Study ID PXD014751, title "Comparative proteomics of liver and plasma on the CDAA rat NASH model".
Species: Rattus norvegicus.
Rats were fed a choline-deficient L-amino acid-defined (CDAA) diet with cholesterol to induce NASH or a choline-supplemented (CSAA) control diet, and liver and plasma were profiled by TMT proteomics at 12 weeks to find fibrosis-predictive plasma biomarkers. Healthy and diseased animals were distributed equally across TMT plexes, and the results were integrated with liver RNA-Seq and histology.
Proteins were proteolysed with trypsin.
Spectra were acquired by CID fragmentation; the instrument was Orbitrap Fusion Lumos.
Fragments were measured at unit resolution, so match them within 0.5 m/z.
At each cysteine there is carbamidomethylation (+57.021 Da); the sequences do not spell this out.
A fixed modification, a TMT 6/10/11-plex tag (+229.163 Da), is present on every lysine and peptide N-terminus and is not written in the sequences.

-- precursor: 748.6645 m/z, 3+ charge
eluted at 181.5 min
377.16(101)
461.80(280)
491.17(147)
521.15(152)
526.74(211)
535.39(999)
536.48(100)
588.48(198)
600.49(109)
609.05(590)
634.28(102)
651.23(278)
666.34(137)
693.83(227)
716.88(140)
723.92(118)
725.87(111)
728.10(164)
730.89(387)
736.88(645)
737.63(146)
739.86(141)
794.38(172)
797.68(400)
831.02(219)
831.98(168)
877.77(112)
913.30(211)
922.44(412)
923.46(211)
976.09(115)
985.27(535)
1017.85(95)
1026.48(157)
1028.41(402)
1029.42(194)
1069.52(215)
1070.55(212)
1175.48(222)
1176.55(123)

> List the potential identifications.
ESYGQQFFDDFCNTTR [very high, 99%]

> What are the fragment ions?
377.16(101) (y3)
461.80(280) (unassigned)
491.17(147) (y4)
521.15(152) (unassigned)
526.74(211) (unassigned)
535.39(999) (b7++)
536.48(100) (unassigned)
588.48(198) (y9++)
600.49(109) (unassigned)
609.05(590) (b8++)
634.28(102) (y5-NH3)
651.23(278) (y5)
666.34(137) (b4)
693.83(227) (unassigned)
716.88(140) (y11-H2O++)
723.92(118) (b10++)
725.87(111) (y11++)
728.10(164) (unassigned)
730.89(387) (unassigned)
736.88(645) (unassigned)
737.63(146) (unassigned)
739.86(141) (unassigned)
794.38(172) (b5)
797.68(400) (b11++)
831.02(219) (unassigned)
831.98(168) (unassigned)
877.77(112) (unassigned)
913.30(211) (y7)
922.44(412) (b6)
923.46(211) (b6 isotope)
976.09(115) (b14-H2O++)
985.27(535) (b14++)
1017.85(95) (unassigned)
1026.48(157) (b15-H2O++)
1028.41(402) (y8)
1029.42(194) (y8 isotope)
1069.52(215) (b7)
1070.55(212) (unassigned)
1175.48(222) (y9)
1176.55(123) (y9 isotope)